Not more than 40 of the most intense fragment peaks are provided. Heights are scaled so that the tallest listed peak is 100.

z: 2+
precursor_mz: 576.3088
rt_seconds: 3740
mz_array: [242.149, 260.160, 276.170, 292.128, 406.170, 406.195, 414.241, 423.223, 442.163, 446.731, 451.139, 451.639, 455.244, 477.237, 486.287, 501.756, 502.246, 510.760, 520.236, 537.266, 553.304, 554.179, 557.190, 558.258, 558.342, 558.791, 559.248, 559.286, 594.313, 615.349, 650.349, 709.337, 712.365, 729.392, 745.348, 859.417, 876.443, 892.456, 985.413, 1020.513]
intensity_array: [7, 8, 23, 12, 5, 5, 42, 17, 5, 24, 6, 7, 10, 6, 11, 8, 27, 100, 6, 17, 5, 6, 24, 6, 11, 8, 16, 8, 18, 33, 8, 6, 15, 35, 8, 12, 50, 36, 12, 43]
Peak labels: [(242.149, "y2-18"), (260.160, "y2"), (276.170, "b2"), (292.128, "int. YQ"), (406.170, "int. NYQ"), (406.195, "y3-17"), (423.223, "y3"), (446.731, "b7^2"), (501.756, "b8-18^2"), (502.246, "b8-17^2"), (510.760, "b8^2"), (520.236, "y4-17"), (537.266, "y4"), (615.349, "b5"), (650.349, "y5"), (712.365, "b6-17"), (729.392, "b6"), (745.348, "int. PELNYQ"), (859.417, "y7-17"), (876.443, "y7"), (892.456, "b7"), (1020.513, "b8")]
Proposed sequence: KFPELNYQL, very high, 99%
Chemical formula: C55H82N12O15
Monoisotopic mass: 1150.6023 Da
Share of listed intensity explained: 71%
Bond coverage: 6 of 8
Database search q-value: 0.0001
Source protein: Signal transducer and activator of transcription 3 (STAT3, P40763)
Protein positions: 354-362
Stretches of unproven order: K1-F2, P3-E4

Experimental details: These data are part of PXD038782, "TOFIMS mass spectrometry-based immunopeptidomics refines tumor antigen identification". The sample originates from Homo sapiens. Recorded for this sample: extract: HLA ligand immunoaffinity purification; method: Orbitrap Fusion Lumos DDA. The peptides under study were measured in the absence of a protease digestion step. Spectra were acquired by CID fragmentation.